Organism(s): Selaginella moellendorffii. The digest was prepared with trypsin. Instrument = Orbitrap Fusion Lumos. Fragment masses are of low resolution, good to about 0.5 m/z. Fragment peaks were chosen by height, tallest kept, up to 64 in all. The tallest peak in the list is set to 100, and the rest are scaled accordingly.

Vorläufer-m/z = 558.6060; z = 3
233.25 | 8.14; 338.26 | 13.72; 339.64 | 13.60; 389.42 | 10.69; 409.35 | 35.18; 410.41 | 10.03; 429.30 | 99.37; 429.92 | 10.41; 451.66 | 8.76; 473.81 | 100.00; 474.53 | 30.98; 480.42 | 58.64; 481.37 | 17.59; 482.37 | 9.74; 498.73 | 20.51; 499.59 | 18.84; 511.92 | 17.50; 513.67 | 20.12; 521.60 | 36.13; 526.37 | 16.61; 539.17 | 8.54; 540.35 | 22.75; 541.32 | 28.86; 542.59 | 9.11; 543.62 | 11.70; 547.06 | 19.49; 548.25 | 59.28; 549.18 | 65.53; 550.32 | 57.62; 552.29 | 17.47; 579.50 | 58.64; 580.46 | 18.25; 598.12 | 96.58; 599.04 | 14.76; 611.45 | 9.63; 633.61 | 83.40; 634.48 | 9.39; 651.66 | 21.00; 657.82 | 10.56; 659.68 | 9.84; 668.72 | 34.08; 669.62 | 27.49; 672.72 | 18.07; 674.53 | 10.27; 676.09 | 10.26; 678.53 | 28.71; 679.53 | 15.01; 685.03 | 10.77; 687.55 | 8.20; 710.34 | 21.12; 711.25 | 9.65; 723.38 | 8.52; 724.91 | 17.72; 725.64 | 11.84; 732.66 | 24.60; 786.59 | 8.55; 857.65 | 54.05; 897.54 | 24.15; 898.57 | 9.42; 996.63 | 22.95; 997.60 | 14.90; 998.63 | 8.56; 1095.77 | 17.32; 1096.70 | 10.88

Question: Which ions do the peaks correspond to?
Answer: y2 +YR 338.26, y3 +A 409.35, y4 +A 480.42, y5 +V 579.50, y6 +V 678.53, y7++ +V 389.42, b8 897.54, b9 +V 996.63, b10 +V 1095.77, b10++ 548.25, b11++ +V 598.12, b12++ +A 633.61, b13++ +A 668.72, a5 540.35, y3 13C 410.41, y5 13C 580.46, y6 13C 679.53, b8 13C 898.57, b9 13C 997.60, b10 13C 1096.70

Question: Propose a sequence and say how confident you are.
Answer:
1. TTDYSDDVVVVAAYR, 99%

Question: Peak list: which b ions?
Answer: b8, b9, b10, b11, b12 and b13.

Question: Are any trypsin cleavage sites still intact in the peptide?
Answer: None.

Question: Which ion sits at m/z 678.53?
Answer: m/z 678.53, ion y6, the last 6 residues (VVAAYR), charge 1+.

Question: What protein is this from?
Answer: acetyl-CoA C-acyltransferase (SELMODRAFT_450889, D8QWD7), residues 45 to 59 (not unique: other genes encoding it, 1).